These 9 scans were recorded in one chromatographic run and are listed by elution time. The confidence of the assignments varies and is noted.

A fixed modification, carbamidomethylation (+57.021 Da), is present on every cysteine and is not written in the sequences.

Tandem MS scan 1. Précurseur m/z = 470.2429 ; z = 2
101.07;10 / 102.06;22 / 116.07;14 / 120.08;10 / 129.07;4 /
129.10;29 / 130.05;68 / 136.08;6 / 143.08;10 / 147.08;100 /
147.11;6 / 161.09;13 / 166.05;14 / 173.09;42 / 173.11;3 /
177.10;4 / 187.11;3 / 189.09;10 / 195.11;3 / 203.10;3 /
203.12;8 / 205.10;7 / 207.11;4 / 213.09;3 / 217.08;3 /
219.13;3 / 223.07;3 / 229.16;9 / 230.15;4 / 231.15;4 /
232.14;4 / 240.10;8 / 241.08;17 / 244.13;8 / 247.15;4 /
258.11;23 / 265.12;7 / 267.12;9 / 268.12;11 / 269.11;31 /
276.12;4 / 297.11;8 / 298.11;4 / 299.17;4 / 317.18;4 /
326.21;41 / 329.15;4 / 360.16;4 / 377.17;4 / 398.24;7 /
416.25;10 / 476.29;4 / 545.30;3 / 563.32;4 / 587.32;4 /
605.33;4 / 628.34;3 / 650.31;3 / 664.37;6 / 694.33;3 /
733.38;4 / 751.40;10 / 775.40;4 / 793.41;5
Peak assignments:
147.08	y1
276.12	y2
377.17	y3
751.40	y6
189.09	b2
317.18	b3
416.25	b4
563.32	b5
664.37	b6
793.41	b7
129.07	y1-H2O
130.05	y1-NH3
258.11	y2-H2O
299.17	b3-H2O
398.24	b4-H2O
775.40	b7-H2O
161.09	a2
230.15	int TK
247.15	int VF
476.29	int TKVF
101.07	immonium Q
102.06	immonium E
120.08	immonium F
Sequence: STKVFTEQ [99%]
Error: +0.4 ppm | Intensity explained: 48% | Bonds covered: 6 of 7 | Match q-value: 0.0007 | Specificity: one end was not made by the enzyme

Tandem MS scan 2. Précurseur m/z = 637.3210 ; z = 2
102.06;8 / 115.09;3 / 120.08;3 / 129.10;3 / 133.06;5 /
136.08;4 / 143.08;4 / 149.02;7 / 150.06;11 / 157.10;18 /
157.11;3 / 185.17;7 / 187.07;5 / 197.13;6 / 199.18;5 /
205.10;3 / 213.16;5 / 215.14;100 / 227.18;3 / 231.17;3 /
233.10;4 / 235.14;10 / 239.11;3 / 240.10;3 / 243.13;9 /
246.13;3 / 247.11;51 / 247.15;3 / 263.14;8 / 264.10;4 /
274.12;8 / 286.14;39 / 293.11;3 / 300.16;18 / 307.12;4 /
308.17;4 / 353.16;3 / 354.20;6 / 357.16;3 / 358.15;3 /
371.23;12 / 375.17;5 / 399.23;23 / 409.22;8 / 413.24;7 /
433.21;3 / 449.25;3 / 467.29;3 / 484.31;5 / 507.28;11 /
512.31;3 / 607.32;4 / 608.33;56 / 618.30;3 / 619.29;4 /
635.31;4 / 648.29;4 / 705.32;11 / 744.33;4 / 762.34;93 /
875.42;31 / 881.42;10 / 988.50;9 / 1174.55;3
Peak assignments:
433.21	y3
648.29	y5
705.32	y6
353.16	y6++
762.34	y7
875.42	y8
988.50	y9
157.10	b2
286.14	b3
399.23	b4
512.31	b5
744.33	y7-H2O
129.10	a2
371.23	a4
484.31	a5
300.16	int GEL
413.24	int GELI
102.06	immonium E
Sequence: VGELIGGSQREE [99%]
Error: -2.8 ppm | Intensity explained: 41% | Bonds covered: 7 of 11 | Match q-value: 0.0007 | Specificity: one end was not made by the enzyme

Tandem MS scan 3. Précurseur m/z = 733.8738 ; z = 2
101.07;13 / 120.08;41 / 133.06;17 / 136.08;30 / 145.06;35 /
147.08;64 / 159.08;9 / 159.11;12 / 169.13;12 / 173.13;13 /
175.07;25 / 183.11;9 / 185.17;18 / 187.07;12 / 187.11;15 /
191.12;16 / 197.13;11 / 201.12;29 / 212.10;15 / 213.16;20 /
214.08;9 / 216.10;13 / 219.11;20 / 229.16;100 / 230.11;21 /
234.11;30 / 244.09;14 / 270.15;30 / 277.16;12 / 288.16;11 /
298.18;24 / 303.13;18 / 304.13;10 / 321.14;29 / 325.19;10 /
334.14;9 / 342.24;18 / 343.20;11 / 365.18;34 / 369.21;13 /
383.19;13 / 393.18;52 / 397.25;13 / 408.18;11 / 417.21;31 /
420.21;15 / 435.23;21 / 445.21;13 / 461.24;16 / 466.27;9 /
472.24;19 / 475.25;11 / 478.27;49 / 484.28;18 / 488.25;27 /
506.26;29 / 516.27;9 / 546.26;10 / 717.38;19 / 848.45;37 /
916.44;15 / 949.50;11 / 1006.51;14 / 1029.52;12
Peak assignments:
147.08	y2
234.11	y3
321.14	y4
420.21	y5
717.38	y8
201.12	b2
288.16	b3
516.27	b5
216.10	y3-H2O
303.13	y4-H2O
183.11	b2-H2O
270.15	b3-H2O
369.21	b4-H2O
916.44	b9-H2O
1029.52	b10-H2O
173.13	a2
298.18	int PSI
397.25	int PSIV
484.28	int PSIVS
120.08	immonium F
Sequence: VTSVEFSPSIVSSGA [99%]
Error: +2.0 ppm | Intensity explained: 32% | Bonds covered: 8 of 14 | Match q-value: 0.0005 | Protein match: Serine decarboxylase (AXG93_1420s1010, A0A176VWP5) | Specificity: one end was not made by the enzyme

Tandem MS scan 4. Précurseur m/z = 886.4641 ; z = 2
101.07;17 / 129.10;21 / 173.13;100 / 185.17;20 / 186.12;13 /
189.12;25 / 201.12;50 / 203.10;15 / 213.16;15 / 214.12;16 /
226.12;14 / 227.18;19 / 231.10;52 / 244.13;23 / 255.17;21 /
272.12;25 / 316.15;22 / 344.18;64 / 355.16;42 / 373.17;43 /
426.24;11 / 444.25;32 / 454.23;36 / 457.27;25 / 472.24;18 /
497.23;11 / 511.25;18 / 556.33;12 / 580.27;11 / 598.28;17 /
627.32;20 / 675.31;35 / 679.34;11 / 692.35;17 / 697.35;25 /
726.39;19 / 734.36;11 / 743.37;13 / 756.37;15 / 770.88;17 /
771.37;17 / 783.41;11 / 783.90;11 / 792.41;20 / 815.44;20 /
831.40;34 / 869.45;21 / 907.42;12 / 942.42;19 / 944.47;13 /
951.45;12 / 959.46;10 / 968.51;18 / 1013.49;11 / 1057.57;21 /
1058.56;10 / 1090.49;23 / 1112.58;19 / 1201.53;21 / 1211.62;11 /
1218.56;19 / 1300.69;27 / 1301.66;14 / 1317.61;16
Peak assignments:
189.12	y2
815.44	y8
944.47	y9
1057.57	y10
1300.69	y13
201.12	b2
316.15	b3
373.17	b4
472.24	b5
792.41	b16++
355.16	b4-H2O
454.23	b5-H2O
511.25	b6-H2O
598.28	b7-H2O
697.35	b8-H2O
734.36	b15-NH3++
783.41	b16-H2O++
783.90	b16-NH3++
173.13	a2
444.25	a5
214.12	int GVG
226.12	int VGS-H2O
244.13	int VGS
272.12	int VDG
Sequence: TVDGVGSVLEGNNKNVVA [90%]
Error: +1.4 ppm | Intensity explained: 46% | Bonds covered: 8 of 17 | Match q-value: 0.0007 | Specificity: one end was not made by the enzyme

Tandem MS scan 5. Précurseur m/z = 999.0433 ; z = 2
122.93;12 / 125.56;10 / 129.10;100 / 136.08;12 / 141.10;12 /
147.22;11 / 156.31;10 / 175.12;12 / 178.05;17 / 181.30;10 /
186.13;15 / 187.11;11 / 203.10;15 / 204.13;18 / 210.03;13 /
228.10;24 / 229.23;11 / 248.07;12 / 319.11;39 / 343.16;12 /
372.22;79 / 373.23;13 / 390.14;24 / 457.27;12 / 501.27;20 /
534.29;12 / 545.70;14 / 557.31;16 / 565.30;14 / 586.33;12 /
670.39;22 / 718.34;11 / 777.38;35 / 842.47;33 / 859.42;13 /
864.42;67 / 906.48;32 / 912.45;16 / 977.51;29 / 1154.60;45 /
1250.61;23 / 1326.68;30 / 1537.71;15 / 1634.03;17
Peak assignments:
204.13	y2
372.22	y4
501.27	y5
859.42	y9
1154.60	y12
1326.68	y14
906.48	y19++
457.27	b5
670.39	b7
842.47	b9
129.10	y1-H2O
186.13	y2-H2O
187.11	y2-NH3
Sequence: AIKGSNVATPVVAASEEPAGK via the M+1 peak [90%]
Intensity explained: 44% | Bonds covered: 8 of 20 | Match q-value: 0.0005

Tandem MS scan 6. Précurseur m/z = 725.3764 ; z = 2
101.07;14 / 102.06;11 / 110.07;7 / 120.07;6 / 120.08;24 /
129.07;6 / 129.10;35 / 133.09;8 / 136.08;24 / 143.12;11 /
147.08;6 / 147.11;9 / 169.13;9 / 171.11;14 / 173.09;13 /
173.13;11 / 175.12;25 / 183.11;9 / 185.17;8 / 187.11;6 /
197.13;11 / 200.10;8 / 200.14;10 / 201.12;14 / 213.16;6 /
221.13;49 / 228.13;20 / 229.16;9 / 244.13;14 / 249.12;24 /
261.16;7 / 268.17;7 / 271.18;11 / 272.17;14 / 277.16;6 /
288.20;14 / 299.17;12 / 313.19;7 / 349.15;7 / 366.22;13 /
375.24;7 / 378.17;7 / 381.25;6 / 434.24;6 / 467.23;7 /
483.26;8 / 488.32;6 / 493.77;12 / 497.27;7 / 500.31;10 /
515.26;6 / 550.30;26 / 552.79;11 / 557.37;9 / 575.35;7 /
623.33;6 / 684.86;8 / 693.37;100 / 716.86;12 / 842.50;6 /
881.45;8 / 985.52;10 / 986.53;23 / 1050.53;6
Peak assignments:
120.07	y1
500.31	y5
842.50	y8
249.12	b2
378.17	b3
102.06	y1-H2O
221.13	a2
716.86	precursor-NH3++
120.08	immonium F
Sequence: TFETEVDKPLGLT [55%]; SLDTSENKSIISR [5%]

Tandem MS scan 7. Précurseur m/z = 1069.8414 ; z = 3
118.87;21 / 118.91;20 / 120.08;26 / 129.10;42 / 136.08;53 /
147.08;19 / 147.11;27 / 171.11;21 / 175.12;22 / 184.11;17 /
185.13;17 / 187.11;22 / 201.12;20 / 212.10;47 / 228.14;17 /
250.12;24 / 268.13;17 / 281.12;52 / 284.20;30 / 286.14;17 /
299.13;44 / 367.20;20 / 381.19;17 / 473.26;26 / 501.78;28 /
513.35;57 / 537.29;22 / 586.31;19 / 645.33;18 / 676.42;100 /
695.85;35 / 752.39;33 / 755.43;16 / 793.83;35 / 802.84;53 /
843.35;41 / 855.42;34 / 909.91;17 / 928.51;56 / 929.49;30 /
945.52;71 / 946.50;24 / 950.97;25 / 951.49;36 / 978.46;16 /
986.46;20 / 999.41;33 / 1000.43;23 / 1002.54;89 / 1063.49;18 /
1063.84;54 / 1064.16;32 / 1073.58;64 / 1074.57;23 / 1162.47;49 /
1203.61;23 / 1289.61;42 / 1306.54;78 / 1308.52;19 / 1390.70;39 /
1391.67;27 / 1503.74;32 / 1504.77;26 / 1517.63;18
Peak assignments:
147.11	y1
513.35	y4
676.42	y5
945.52	y8
473.26	y8++
1002.54	y9
501.78	y9++
1073.58	y10
537.29	y10++
645.33	y12++
1390.70	y13
695.85	y13++
752.39	y14++
999.41	b8
1162.47	b9
1306.54	b11
1517.63	b13
802.84	b14++
129.10	y1-H2O
793.83	b14-H2O++
250.12	a2
1063.84	precursor-NH3+++
184.11	int PN-CO
187.11	int SV
212.10	int PN
281.12	int SPN-H2O
299.13	int SPN
136.08	immonium Y
Sequence: NYGERDTYYGSPNSVLTSEAGPGDYPIRK via the M+1 peak [98%]
Intensity explained: 58% | Bonds covered: 14 of 28 | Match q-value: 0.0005

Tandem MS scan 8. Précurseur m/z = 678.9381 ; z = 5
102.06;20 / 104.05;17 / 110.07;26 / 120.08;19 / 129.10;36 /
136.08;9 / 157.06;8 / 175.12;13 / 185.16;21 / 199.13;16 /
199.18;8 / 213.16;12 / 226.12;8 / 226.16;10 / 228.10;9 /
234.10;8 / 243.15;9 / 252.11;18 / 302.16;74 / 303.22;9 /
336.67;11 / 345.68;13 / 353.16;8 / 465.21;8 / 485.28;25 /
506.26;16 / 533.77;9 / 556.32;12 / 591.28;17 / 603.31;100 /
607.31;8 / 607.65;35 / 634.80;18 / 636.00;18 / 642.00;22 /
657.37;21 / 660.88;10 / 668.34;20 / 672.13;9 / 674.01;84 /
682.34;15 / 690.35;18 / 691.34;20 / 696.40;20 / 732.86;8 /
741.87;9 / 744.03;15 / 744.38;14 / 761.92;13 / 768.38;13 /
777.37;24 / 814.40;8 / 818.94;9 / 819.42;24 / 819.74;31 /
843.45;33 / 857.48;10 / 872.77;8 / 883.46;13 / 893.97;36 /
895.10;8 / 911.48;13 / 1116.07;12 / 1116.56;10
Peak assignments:
506.26	y4
603.31	y5
302.16	y5++
690.35	y6
345.68	y6++
777.37	y7
226.16	b2
660.88	b12++
696.40	b13++
761.92	b14++
818.94	b15++
883.46	b16++
744.03	b20+++
819.42	b22+++
336.67	y6-H2O++
465.21	int EPTH
102.06	immonium E
104.05	immonium M
110.07	immonium H
Sequence: KPSIVEKPQLAEAMNEPTHEPETGSSPTRTE [90%]
Error: +3.9 ppm | Intensity explained: 37% | Bonds covered: 12 of 30 | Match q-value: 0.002 | Protein match: S1 motif domain-containing protein (AXG93_4080s1040, A0A176VUZ3) | Specificity: one end was not made by the enzyme

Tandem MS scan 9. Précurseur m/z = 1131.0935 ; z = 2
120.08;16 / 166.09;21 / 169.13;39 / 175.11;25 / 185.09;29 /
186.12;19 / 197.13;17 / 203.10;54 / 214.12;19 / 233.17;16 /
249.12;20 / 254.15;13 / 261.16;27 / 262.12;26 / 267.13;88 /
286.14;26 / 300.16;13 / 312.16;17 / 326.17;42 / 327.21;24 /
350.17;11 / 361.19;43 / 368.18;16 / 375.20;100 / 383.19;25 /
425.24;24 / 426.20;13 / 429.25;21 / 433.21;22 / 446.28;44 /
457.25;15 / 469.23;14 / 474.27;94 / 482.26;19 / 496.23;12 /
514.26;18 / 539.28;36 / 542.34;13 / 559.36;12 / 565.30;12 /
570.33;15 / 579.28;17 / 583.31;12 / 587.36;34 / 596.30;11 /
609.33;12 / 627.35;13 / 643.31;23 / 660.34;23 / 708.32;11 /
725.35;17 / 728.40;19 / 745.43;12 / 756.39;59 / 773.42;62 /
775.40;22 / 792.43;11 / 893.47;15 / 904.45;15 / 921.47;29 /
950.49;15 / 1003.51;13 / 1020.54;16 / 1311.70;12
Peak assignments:
166.09	y1
267.13	y2
368.18	y3
469.23	y4
893.47	y8
950.49	y9
261.16	b2
375.20	b3
474.27	b4
587.36	b5
773.42	b7
1311.70	b12
249.12	y2-H2O
350.17	y3-H2O
457.25	b4-NH3
570.33	b5-NH3
627.35	b6-NH3
756.39	b7-NH3
233.17	a2
446.28	a4
559.36	a5
745.43	a7
169.13	int PV-CO
175.11	int TT-CO
185.09	int TT-H2O
186.12	int NV-CO
197.13	int PV
203.10	int TT
214.12	int NV
254.15	int GPV
262.12	int FN
300.16	int LGE
312.16	int PVD
326.17	int EPV
327.21	int NVL
361.19	int FNV
383.19	int GEPV
425.24	int PVEV
539.28	int PVDNL
596.30	int PVDNLG
120.08	immonium F
Sequence: IFNVLGEPVDNLGPVEVTTTF [99%]
Error: +4.3 ppm | Intensity explained: 75% | Bonds covered: 11 of 20 | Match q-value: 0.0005 | Protein match: ATP synthase subunit beta, chloroplastic (atpB, P06284) | Specificity: one end was not made by the enzyme

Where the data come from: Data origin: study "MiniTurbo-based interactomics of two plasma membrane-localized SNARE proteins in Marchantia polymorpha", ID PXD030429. Organism of origin: Marchantia polymorpha. The study sets up miniTurbo-based proximity biotin labelling in the liverwort Marchantia polymorpha, using the plasma membrane SNARE proteins MpSYP12A and MpSYP13B as baits. Streptavidin pulldowns are compared with a Myc co-immunoprecipitation approach to identify candidate interactors of each SNARE. The protease here was trypsin. Instrument = Q Exactive; fragmentation = HCD.